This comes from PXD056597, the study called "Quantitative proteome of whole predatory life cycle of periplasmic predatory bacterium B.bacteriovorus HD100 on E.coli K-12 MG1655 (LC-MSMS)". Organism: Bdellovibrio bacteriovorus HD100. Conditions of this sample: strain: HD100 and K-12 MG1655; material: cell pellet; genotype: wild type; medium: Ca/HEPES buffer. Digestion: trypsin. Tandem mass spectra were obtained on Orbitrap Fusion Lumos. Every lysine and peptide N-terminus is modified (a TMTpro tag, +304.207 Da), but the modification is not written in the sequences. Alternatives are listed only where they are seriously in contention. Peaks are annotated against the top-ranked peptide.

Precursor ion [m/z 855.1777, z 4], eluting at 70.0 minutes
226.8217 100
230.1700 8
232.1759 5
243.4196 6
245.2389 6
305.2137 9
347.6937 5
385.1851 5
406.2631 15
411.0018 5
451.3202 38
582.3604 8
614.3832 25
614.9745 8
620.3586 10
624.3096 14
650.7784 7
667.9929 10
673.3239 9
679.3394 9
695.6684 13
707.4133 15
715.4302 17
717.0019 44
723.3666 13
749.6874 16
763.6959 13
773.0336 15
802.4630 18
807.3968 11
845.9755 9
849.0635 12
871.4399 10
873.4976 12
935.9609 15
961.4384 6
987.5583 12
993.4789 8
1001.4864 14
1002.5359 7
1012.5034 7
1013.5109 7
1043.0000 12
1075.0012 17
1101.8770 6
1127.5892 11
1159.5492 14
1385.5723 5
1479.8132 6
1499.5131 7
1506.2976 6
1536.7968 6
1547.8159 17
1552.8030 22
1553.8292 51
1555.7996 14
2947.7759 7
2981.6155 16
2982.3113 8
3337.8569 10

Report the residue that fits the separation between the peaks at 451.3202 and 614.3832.
gap=163.0630; residue=tyrosine (Y); residue mass=163.0633

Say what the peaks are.
451.3202 (y1 +K), 614.3832 (y2 +Y), 715.4302 (y3 +T), 802.4630 (y4 +S), 873.4976 (y5 +A), 1002.5359 (y6 +E), 679.3394 (b3 +QMD), 807.3968 (b4 +Q), 993.4789 (b5 +W), 871.4399 (b11(2+)), 935.9609 (b12(2+) +E), 624.3096 (b12(3+)), 1001.4864 (b13(2+) +M), 667.9929 (b13(3+)), 1075.0012 (b14(2+) +M(ox)), 717.0019 (b14(3+)), 773.0336 (b16(3+) +PA), 849.0635 (b18(3+) +VE), 305.2137 (cleaved tag)

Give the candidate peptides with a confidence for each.
QMDQWVELNRHEMM(ox)PAVEASTYK [very likely, 90%] or QMDQWVELNRHEM(ox)MPAVEASTYK [long shot, 5%]

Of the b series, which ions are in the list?
b3, b4, b5, b11, b12, b13, b14, b16 and b18.

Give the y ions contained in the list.
y1, y2, y3, y4, y5 and y6.

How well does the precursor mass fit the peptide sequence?
Computed m/z 855.1776, giving +0.1 ppm error.

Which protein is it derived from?
Uncharacterized protein (Bd2058, Q6MLF3), residues 87 to 109.